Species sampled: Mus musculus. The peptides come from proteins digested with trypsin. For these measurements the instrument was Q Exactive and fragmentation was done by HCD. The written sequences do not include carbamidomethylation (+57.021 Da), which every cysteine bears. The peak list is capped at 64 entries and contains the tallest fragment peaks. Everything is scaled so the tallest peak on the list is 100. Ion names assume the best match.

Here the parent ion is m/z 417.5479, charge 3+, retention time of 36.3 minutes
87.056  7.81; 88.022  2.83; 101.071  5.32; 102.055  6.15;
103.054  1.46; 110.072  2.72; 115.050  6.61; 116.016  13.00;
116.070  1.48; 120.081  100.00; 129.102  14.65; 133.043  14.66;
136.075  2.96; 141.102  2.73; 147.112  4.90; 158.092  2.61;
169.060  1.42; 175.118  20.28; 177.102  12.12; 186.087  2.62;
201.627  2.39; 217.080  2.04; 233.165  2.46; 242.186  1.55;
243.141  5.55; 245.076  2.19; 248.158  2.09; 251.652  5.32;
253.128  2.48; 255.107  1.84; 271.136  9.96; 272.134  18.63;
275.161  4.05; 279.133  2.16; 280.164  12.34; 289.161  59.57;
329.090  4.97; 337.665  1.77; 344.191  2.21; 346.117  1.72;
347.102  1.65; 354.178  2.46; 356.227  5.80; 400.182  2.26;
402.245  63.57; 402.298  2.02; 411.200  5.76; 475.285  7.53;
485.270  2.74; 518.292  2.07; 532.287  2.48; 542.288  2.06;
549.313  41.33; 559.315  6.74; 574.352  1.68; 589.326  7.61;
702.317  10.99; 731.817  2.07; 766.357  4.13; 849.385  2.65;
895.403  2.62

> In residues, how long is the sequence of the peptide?
Its length is 9 residues.

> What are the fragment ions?
175.118 y1 +R, 289.161 y2 +N, 402.245 y3 +I, 201.627 y3++, 549.313 y4 +F, 275.161 y4++, 766.357 y6 +GC, 895.403 y7 +E, 356.227 b2 +LK[+114.0429], 485.270 b3 +E, 243.141 b3++, 542.288 b4 +G, 702.317 b5 +C, 849.385 b6 +F, 158.092 y1-NH3, 272.134 y2-NH3, 532.287 y4-NH3, 329.090 internal EGC-H2O, 347.102 internal EGC, 87.056 immonium N, 102.055 immonium E, 120.081 immonium F, 133.043 immonium C(cam)

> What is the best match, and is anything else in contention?
LK[+114.0429]EGCFINR
Match probability: 0.99

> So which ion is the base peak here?
The ion observed at m/z 120.081 is immonium F. It represents the immonium ion of phenylalanine.

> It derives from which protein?
Centromere-associated protein E (Cenpe, Q6RT24), residues 252 to 260.

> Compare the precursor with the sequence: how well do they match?
Referenced to the computed m/z of 417.5485, the error is -1.5 ppm.